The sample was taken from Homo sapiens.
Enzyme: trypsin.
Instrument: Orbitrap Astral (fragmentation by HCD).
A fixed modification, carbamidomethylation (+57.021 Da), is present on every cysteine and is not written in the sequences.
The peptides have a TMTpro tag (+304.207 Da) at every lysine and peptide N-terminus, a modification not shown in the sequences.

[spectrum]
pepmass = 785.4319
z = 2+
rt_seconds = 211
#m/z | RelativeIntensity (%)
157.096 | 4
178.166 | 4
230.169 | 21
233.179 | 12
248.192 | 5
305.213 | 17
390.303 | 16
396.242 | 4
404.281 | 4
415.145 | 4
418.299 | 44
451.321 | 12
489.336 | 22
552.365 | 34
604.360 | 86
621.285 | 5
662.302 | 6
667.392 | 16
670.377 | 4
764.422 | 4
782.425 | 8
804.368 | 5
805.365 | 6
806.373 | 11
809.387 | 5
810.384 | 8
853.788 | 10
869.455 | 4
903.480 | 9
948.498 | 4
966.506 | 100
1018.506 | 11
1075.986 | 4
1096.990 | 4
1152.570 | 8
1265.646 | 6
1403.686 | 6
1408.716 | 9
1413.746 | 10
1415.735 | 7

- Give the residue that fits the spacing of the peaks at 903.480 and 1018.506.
  The spacing of 115.026 matches aspartate (D), whose residue mass is 115.027.

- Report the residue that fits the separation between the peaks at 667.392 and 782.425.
  The gap comes to 115.033. The residue that fits is aspartate (D), residue mass 115.027.

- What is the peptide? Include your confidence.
  LADPSDDTK
Match confidence: near certain
Not ruled out: n/a

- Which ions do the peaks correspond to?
  451.32 = y1 +K, 552.37 = y2 +T, 667.39 = y3 +D, 782.43 = y4 +D, 869.46 = y5 +S, 966.51 = y6 +P, 1152.57 = y8 +AD, 418.30 = b1 +L, 489.34 = b2 +A, 604.36 = b3 +D, 903.48 = b6 +PSD, 1018.51 = b7 +D, 764.42 = y4-H2O, 948.50 = y6-H2O, 390.30 = a1, 415.15 = int DPSD, 305.21 = whole tag

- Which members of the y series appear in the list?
  y1, y2, y3, y4, y5, y6 and y8.